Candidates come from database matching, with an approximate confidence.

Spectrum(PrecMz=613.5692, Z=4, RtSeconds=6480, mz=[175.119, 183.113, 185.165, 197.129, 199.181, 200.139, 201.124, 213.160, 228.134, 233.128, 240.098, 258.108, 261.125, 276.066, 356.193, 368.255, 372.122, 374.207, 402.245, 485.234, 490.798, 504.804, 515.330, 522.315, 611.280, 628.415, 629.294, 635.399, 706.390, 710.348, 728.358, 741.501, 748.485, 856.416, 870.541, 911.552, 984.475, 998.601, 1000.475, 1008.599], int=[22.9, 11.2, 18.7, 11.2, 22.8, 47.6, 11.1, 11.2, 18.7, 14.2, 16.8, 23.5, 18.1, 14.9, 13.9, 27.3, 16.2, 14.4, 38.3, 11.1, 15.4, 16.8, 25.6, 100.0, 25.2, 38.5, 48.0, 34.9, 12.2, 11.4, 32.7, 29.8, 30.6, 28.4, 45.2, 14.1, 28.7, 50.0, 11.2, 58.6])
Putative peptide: EDRIDVQQLAC(cam)DPYLLPHIR [99%]
Modifications: carbamidomethylation on C11 | Chemical formula: C107H171N31O33S | Calculated monoisotopic mass: 2450.2376 Da | Explained intensity: 49% | Bond coverage: 10 of 19 | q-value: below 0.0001 | From protein: Serine/threonine-protein kinase tousled-like 2 (Tlk2, O55047) | Organism: Mus musculus | Order taken from the database: E1-D5, L9-D12, P17-I19
Interpreted peaks: 175.119 (y1), 233.128 (internal PY-CO), 261.125 (internal PY), 276.066 (internal C(cam)D), 374.207 (internal PYL), 504.804 (y8^2), 522.315 (y4), 611.280 (b5-H2O), 629.294 (b5), 635.399 (y5), 710.348 (b6-H2O), 728.358 (b6), 748.485 (y6), 856.416 (b7), 911.552 (y7), 984.475 (b8), 1008.599 (y8)
Likely also present: NLQEILIGAVR/2 at m/z 613.37, with 228.134 (b2), 356.193 (b3), 402.245 (y4), 485.234 (b4), 515.330 (y5), 628.415 (y6), 741.501 (y7), 870.541 (y8), 998.601 (y9)

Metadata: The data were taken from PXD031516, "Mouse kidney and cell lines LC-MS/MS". Sample organism: Mus musculus. Sample conditions: genotype: wild type. The digesting enzyme was trypsin. Frag. method: HCD.